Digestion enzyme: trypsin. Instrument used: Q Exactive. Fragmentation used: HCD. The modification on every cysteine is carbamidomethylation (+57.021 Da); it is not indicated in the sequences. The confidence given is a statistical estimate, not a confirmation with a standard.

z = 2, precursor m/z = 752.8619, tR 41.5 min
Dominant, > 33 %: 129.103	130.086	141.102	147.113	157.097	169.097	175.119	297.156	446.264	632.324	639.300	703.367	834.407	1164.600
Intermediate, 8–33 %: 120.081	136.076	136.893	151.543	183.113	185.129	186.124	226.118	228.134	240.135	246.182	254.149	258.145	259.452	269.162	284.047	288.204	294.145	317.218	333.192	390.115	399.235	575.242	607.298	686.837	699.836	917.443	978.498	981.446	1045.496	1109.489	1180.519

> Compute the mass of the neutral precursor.
1503.709 Da, where the mass equals 2 times (m/z − 1.00728).

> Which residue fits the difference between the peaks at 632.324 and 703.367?
The gap equals 71.043 and corresponds to alanine (A), which has a residue mass of 71.037.

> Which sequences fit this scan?
VGAPAQM(+15.99)MAADEAVK
Confidence in the match: very high, 98%

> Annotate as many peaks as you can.
129.103 a2, 147.113 y1, 157.097 b2, 297.156 int(PAQ), 639.300 y12(2+), 169.097 int(AP), 834.407 y8, 130.086 y1-17, 703.367 y7, 141.102 int(AP-28), 632.324 y6, 446.264 y4, 246.182 y2, 981.446 y9, 607.298 y12-64(2+), 228.134 b3, 917.443 y9-64, 1109.489 y10, 1180.519 y11, 240.135 int(APA), 1045.496 y10-64, 317.218 y3, 226.118 int(GAP)

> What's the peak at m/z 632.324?
The ion y6 accounts for m/z 632.324: the last 6 residues (ADEAVK), charge 1+.

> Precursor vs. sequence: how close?
Calc. m/z 752.8604, error +2.1 ppm.

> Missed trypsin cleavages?
No site was missed.

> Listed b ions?
b2 and b3.